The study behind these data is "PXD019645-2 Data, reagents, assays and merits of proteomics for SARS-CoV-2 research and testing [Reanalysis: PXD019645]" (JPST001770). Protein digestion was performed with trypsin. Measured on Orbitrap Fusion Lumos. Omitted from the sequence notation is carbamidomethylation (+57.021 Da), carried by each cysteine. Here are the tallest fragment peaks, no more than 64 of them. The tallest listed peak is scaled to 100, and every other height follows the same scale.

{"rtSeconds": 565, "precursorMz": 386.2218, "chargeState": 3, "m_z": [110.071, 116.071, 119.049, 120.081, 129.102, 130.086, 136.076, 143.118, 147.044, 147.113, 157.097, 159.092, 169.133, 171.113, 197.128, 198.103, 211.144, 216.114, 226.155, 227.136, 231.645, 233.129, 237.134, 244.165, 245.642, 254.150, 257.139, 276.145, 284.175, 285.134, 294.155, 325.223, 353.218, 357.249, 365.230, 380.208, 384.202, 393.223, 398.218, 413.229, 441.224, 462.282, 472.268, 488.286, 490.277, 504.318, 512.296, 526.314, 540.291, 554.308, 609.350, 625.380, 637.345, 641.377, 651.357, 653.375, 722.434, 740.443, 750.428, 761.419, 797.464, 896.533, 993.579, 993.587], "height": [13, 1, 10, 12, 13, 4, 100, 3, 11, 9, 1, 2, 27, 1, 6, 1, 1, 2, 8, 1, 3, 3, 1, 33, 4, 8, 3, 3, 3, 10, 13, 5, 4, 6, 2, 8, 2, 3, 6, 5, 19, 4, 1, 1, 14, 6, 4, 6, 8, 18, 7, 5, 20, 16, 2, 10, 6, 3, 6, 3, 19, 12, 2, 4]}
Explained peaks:
147.113  y1
244.165  y2
357.249  y3
504.318  y4
641.377  y5
740.443  y6
797.464  y7
896.533  y8
993.587  y9
129.102  y1-18
130.086  y1-17
226.155  y2-18
227.136  y2-17
233.129  a2
157.097  internal VG
169.133  internal PV-28
197.128  internal PV
211.144  internal LP
237.134  internal VH
254.150  internal PVG
257.139  internal HF-28
285.134  internal HF
294.155  internal GVH
353.218  internal PVGV
384.202  internal VHF
393.223  internal VGVH
398.218  internal HFL
441.224  internal GVHF
490.277  internal PVGVH
637.345  internal PVGVHF
110.071  H immonium
120.081  F immonium
136.076  Y immonium
Best candidate: YPVGVHFLPK (confidence 0.99)
Chemical formula: C58H85N13O12
Share of listed intensity explained: 73%
Bonds covered: 9 of 9
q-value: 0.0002